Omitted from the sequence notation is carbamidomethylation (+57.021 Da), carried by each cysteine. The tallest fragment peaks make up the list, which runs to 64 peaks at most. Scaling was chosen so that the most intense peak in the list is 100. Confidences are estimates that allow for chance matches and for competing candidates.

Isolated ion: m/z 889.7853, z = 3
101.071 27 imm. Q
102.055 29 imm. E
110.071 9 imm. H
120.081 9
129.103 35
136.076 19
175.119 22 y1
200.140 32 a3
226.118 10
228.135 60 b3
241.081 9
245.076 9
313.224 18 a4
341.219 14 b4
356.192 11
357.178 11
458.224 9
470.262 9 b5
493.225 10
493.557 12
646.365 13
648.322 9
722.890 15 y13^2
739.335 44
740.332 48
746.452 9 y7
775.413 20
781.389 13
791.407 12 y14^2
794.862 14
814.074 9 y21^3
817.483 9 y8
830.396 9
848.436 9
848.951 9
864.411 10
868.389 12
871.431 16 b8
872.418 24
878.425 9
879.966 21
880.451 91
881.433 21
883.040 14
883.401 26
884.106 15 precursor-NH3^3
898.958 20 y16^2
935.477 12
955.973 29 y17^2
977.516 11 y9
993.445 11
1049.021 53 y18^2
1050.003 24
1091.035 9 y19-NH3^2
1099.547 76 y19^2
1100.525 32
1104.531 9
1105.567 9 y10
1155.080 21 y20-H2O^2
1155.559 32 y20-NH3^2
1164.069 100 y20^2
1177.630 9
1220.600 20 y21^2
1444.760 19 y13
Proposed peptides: {"GGLIETWNSQHPELQCAGVTVSKR": "almost certain, 99%"}
Molecular formula: C114H183N35O37S; Calculated monoisotopic mass: 2666.3235 Da; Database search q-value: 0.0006; Neutral mass: 2666.334 Da; Peptide ends: one end was not made by the enzyme; Order not shown by the fragments: G1-L3, S9-Q10, P12-L14, G18-K23

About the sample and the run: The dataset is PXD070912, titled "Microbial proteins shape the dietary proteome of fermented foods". Experimental condition: material: tempeh; extract: SDS lysate, S-Trap tryptic peptides. Digestion of the proteins employed trypsin. Instrument = Orbitrap Exploris 480; fragmentation = HCD.